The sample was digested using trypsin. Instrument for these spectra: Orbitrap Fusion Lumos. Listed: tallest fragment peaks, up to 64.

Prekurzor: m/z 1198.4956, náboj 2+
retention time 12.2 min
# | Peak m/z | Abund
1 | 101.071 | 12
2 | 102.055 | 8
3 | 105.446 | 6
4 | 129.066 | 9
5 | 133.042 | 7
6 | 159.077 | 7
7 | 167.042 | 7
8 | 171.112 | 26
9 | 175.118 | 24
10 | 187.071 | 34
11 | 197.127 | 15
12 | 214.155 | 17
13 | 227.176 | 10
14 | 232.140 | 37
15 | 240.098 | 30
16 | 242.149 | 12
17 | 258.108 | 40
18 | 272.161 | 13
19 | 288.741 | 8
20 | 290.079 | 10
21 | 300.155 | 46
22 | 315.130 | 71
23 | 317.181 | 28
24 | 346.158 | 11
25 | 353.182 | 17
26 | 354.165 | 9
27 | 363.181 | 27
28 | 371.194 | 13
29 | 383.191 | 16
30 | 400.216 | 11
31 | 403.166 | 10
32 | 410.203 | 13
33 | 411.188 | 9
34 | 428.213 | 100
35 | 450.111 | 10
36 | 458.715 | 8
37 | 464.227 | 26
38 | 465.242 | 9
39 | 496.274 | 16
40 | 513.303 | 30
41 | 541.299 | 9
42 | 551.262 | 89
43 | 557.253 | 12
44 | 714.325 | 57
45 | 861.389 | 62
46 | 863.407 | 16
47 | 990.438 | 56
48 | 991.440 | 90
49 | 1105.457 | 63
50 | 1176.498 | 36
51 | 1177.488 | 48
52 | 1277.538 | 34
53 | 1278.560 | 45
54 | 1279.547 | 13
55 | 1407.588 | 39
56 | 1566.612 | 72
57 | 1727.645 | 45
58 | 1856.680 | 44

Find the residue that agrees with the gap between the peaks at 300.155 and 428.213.
Taking the difference yields 128.058, in agreement with glutamine (Q), residue mass 128.059.

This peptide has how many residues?
Its length is 20 residues.

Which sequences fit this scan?
1) LGEQIEC(cam)C(cam)ETADEFYSTMGR	firm, 99%

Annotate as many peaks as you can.
immonium Q = 101.07, immonium E = 102.06, immonium C(cam) = 133.04, internal GE-CO = 159.08, b2 = 171.11, y1 = 175.12, internal GE = 187.07, internal QI-CO = 214.16, y2 = 232.14, internal EQ-H2O = 240.10, internal QI = 242.15, internal EQ = 258.11, a3 = 272.16, internal EC(cam) = 290.08, b3 = 300.16, internal GEQ = 315.13, y3-NH3 = 346.16, internal EQI-H2O = 353.18, y3 = 363.18, internal EQI = 371.19, a4 = 400.22, internal IEC(cam) = 403.17, b4-H2O = 410.20, b4-NH3 = 411.19, b4 = 428.21, internal EC(cam)C(cam) = 450.11, y4 = 464.23, a5 = 513.30, b5 = 541.30, y5 = 551.26, y6 = 714.33, y7 = 861.39, y8 = 990.44, y9 = 1105.46, y10 = 1176.50, y11 = 1277.54, y13 = 1566.61

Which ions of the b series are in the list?
b2, b3, b4 and b5.

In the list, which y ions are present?
y1, y2, y3, y4, y5, y6, y7, y8, y9, y10, y11 and y13.

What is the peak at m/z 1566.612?
m/z 1566.612 represents y13, namely the last 13 residues (CETADEFYSTMGR), charge 1+.

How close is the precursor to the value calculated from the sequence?
Referenced to the computed m/z of 1198.4956, the error is 0.0 ppm.